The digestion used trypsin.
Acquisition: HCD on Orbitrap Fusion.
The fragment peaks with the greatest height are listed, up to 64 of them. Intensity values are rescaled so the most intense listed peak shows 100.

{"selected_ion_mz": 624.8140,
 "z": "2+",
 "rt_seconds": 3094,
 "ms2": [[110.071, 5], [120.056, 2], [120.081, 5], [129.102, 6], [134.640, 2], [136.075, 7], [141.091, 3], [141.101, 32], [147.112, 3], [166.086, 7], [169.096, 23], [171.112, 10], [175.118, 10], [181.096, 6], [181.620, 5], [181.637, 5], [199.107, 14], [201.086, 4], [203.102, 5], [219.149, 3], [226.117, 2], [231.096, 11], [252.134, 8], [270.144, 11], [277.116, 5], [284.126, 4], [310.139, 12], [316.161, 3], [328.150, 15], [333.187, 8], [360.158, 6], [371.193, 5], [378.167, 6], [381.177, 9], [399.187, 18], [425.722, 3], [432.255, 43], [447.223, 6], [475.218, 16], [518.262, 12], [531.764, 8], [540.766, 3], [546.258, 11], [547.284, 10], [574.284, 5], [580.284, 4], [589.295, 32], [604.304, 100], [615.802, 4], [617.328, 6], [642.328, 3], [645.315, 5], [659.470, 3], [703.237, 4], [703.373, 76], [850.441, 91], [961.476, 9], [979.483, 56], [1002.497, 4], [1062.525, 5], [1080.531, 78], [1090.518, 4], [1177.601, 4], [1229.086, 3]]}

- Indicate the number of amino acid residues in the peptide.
  It has 12 residues.

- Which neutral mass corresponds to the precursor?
  The calculation (m/z − 1.00728) × 2 returns 1247.613 Da.

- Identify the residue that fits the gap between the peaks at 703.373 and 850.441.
  Measured gap 147.068 versus residue mass 147.068: a match to phenylalanine (F).

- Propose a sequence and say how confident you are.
  * APTEFVGDVSAR	very strong

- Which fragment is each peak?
  175.118 y(1), 333.187 y(3), 432.255 y(4), 547.284 y(5), 604.304 y(6), 703.373 y(7), 850.441 y(8), 425.722 y(8)^2, 979.483 y(9), 1080.531 y(10), 540.766 y(10)^2, 589.295 y(11)^2, 169.096 b(2), 270.144 b(3), 399.187 b(4), 546.258 b(5), 316.161 y(3)-NH3, 961.476 y(9)-H2O, 1062.525 y(10)-H2O, 531.764 y(10)-H2O^2, 580.284 y(11)-H2O^2, 252.134 b(3)-H2O, 381.177 b(4)-H2O, 141.101 a(2), 371.193 a(4), 518.262 a(5), 171.112 int(PT-CO), 181.096 int(PT-H2O), 199.107 int(PT), 203.102 int(TE-CO), 231.096 int(TE), 277.116 int(EF), 310.139 int(PTE-H2O), 328.150 int(PTE), 378.167 int(TEF), 475.218 int(PTEF), 574.284 int(PTEFV), 120.081 imm(F)

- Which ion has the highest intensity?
  Ion: y(6). m/z: 604.304. Corresponds to the last 6 residues (GDVSAR), charge 1+.